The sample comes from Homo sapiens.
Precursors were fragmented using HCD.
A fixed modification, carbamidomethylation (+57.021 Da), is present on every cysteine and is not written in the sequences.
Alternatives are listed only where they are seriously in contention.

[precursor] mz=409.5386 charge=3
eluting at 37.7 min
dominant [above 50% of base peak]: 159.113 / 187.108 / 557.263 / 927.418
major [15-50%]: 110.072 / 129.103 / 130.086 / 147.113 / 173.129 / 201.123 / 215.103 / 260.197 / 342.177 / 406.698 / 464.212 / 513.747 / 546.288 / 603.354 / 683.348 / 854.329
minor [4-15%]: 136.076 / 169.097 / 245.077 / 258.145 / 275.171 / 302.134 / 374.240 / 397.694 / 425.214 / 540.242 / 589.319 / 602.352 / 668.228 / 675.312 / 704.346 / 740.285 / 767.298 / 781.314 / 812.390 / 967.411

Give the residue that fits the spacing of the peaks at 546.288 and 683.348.
The two peaks differ by 137.060; this matches histidine (H), residue mass 137.059.

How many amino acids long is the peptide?
Its length is 11 residues.

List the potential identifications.
#1 ISVDQ[+0.9840]HGDNLK: 99%

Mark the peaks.
immonium H	110.072
y1-H2O	129.103
y1-NH3	130.086
y1	147.113
internal-SV-CO	159.113
internal-SV-H2O	169.097
a2	173.129
internal-SV	187.108
b2	201.123
internal-VD	215.103
internal-DQ[+0.9840]	245.077
y2	260.197
internal-SVD	302.134
y6^2+	342.177
y3	374.240
y7-H2O^2+	397.694
y7^2+	406.698
y8^2+	464.212
y9^2+	513.747
y5	546.288
y10^2+	557.263
y6	683.348
y7	812.390
y8	927.418
b9	967.411

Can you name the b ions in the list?
b2 and b9.